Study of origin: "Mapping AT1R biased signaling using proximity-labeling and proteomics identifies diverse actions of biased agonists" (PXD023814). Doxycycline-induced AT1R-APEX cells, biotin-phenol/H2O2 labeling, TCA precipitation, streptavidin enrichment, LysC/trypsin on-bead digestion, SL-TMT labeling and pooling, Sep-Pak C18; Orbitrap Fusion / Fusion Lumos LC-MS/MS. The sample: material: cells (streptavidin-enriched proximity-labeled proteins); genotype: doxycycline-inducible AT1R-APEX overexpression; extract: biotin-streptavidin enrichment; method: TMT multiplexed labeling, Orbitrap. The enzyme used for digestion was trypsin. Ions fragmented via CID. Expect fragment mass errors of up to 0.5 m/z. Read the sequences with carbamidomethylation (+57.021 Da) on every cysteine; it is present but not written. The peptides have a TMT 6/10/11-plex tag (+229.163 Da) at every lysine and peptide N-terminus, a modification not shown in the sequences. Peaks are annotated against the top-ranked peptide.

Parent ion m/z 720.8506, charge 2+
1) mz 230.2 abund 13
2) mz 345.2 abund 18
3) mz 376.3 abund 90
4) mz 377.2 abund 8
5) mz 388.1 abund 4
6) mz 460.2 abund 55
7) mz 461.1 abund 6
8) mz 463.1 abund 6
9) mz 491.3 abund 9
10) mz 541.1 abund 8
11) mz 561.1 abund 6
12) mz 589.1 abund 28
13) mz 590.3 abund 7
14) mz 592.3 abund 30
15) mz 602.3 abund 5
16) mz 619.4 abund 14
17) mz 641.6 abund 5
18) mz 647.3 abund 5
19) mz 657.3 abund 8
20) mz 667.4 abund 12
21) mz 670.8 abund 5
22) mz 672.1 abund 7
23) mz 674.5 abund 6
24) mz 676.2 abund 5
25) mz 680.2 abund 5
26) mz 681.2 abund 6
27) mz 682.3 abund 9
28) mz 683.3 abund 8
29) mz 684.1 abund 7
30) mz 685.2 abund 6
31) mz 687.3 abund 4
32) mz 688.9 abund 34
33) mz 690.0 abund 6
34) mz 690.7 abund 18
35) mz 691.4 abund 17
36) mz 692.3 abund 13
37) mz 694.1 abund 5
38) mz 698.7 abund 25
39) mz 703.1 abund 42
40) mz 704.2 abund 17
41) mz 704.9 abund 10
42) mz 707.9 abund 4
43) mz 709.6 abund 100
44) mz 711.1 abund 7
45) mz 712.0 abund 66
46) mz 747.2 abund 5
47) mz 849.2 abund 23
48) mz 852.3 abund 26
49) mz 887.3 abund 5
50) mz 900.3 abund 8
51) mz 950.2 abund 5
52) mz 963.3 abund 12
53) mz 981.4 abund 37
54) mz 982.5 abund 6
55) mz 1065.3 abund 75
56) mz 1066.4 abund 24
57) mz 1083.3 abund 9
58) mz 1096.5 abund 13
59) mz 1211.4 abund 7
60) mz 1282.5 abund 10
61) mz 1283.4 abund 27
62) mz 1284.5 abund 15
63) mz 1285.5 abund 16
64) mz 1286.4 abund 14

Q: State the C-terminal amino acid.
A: Lysine, written K.

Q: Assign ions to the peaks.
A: y1 +K at 376.3; y2 +D at 491.3; y3 +T at 592.3; y5 +ME at 852.3; y6 +E at 981.4; y7 +D at 1096.5; b1 +D at 345.2; b2 +D at 460.2; b3 +E at 589.1; b5 +ME at 849.2; b6 +T at 950.2; b7 +D at 1065.3; y6-H2O at 963.3; a3 at 561.1; precursor-H2O^2 at 712.0; y1 M+1 at 377.2; b2 M+1 at 461.1; b3 M+1 at 590.3; y6 M+1 at 982.5; b7 M+1 at 1066.4

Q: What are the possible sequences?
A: DDEMETDK
Assignment confidence: 0.99
Alternative assignments: none

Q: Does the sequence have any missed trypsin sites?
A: Missed sites: 0.